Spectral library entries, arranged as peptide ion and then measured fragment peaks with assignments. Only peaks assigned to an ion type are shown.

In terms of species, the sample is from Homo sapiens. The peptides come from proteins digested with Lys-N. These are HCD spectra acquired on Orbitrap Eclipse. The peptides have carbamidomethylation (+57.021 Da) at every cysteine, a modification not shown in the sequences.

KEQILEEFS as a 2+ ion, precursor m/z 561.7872
(870.452;14) = b7
(741.411;12) = b6
(612.364;5) = b5
(499.288;7) = b4
(253.119;6) = y2
(240.134;5) = b2-H2O
(120.080;100) = F immonium
P(correct): 99%

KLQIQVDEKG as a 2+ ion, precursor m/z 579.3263
(1029.550;66) = y9
(954.525;57) = b8
(916.475;59) = y8
(899.450;42) = y8-NH3
(825.481;100) = b7
(788.412;49) = y7
(710.459;21) = b6
(693.426;16) = b6-NH3
(675.333;38) = y6
(657.327;19) = y6-H2O
(570.815;34) = p-NH3++
(547.268;20) = y5
(456.247;15) = IQVD internal
(448.206;31) = y4
(370.249;21) = b3
(355.234;22) = LQI internal
(333.176;50) = y3
(315.164;23) = y3-H2O
(242.182;14) = b2
(204.134;64) = y2
(187.108;17) = y2-NH3
P(correct): 99%